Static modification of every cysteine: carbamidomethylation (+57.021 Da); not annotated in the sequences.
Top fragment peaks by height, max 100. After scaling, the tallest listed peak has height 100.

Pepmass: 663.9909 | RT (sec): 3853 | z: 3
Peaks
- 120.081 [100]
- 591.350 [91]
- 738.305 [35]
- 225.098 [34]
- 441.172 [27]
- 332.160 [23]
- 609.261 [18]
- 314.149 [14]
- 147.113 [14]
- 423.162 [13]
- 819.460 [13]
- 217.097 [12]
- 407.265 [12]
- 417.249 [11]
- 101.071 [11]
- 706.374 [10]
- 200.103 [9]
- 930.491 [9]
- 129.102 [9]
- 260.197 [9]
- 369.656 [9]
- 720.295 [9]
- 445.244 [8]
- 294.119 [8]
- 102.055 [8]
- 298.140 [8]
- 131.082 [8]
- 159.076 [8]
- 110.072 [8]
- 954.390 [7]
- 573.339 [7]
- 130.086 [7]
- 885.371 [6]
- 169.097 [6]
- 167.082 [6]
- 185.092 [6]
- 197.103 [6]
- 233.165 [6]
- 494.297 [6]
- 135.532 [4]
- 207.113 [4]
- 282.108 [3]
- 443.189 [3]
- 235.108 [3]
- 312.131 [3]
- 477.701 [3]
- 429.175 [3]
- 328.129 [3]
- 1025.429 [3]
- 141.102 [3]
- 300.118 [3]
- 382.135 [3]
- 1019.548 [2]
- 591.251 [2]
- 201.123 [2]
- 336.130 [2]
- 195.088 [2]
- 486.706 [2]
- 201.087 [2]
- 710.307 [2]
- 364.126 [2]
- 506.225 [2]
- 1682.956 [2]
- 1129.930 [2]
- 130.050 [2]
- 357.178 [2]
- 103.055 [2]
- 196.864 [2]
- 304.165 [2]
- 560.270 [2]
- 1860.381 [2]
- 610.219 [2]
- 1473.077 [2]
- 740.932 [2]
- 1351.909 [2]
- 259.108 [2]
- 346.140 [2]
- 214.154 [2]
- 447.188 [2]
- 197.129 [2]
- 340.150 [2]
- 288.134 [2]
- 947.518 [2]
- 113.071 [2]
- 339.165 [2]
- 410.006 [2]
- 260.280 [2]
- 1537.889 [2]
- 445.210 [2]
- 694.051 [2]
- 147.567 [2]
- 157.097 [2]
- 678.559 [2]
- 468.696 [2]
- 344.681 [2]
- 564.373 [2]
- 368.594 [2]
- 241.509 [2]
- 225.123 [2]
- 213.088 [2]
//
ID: SHSEPAEFSAQLDPSFIK
Certainty: firm
Alternatives: nothing close
Elemental formula: C89H132N22O30; Calculated monoisotopic mass: 1988.9480 Da; Precursor error: +1.5 ppm; From protein: 3-mercaptopyruvate sulfurtransferase (Mpst, Q99J99); Position in protein: 147-164; Taxon: Mus musculus
Ion assignments: 101.071 is Q immonium; 102.055 is E immonium; 110.072 is H immonium; 120.081 is F immonium; 129.102 is y1-H2O+; 130.086 is y1-NH3+; 131.082 is internal SA-CO; 141.102 is internal PA-CO; 147.113 is y1+; 157.097 is internal PS-CO; 159.076 is internal SA; 167.082 is internal PS-H2O; 169.097 is internal PA; 185.092 is internal PS; 197.103 is a2+; 200.103 is internal AQ; 201.087 is internal AE; 207.113 is internal FS-CO; 213.088 is internal DP; 217.097 is internal FS-H2O; 225.098 is b2+; 235.108 is internal FS; 260.197 is y2+; 282.108 is internal DPS-H2O; 294.119 is b3-H2O+; 298.140 is internal EPA; 300.118 is internal DPS; 312.131 is b3+; 314.149 is internal PSF-H2O; 332.160 is internal PSF; 357.178 is internal QLD; 369.656 is b7++; 407.265 is y3+; 423.162 is b4-H2O+; 441.172 is b4+; 443.189 is b8++; 445.210 is internal PAEF; 445.244 is internal PSFI; 447.188 is internal DPSF; 477.701 is b9-H2O++; 486.706 is b9++; 494.297 is y4+; 573.339 is y5-H2O+; 591.251 is b6-H2O+; 591.350 is y5+; 609.261 is b6+; 706.374 is y6+; 710.307 is a7+; 720.295 is b7-H2O+; 738.305 is b7+; 819.460 is y7+; 885.371 is b8+; 930.491 is y8-NH3+; 947.518 is y8+; 954.390 is b9-H2O+; 1025.429 is b10-H2O+

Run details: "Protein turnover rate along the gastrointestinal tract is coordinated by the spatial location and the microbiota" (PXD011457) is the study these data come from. Sample organism: Mus musculus. Sample conditions: fraction: SAX fraction pH 3. The protease here was trypsin. The method of fragmentation was HCD.